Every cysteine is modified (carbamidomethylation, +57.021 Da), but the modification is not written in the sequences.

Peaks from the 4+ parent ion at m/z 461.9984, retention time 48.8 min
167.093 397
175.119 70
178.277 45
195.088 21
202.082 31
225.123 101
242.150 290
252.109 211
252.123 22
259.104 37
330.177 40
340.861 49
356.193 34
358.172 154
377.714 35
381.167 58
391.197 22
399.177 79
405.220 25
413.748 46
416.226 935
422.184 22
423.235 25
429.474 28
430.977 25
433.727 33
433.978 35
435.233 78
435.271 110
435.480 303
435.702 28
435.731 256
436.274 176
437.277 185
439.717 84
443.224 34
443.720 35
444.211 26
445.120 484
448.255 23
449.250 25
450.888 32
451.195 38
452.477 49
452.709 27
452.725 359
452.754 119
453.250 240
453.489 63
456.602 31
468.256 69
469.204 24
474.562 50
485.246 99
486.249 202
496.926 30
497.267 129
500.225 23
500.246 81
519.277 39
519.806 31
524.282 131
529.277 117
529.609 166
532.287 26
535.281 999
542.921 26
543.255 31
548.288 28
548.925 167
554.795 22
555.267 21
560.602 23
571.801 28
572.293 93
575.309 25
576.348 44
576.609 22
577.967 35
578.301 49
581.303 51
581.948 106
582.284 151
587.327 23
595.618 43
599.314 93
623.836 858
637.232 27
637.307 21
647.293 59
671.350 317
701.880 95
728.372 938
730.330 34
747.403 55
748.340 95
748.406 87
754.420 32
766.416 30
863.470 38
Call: LQNSGVPEGHPVRLEGR (firm, 99%)
Mods: none | Intensity explained: 38% | Backbone bonds with an ion: 10 of 16 | Organism: Mus musculus | Measured neutral mass: 1843.964 Da
Marked peaks: 175.119 y1, 225.123 b2-17, 242.150 b2, 259.104 internal NSG, 340.861 y9^3, 356.193 b3, 358.172 internal NSGV, 413.748 y7^2, 416.226 y11^3, 433.727 y16^4, 433.978 y16^4 M+1, 443.224 b4, 449.250 y12^3, 468.256 y13^3, 497.267 y14^3, 500.246 b5, 535.281 y15^3, 575.309 y10^2, 577.967 y16^3, 578.301 y16^3 M+1, 581.303 b6-18, 582.284 b6-17, 599.314 b6, 623.836 y11^2, 701.880 y13^2

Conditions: The material is from Mus musculus. Conditions of this sample: material: hippocampal synaptosomes; treatment: DSSO cross-linking. The digesting enzyme was trypsin. These are CID spectra acquired on LTQ Orbitrap.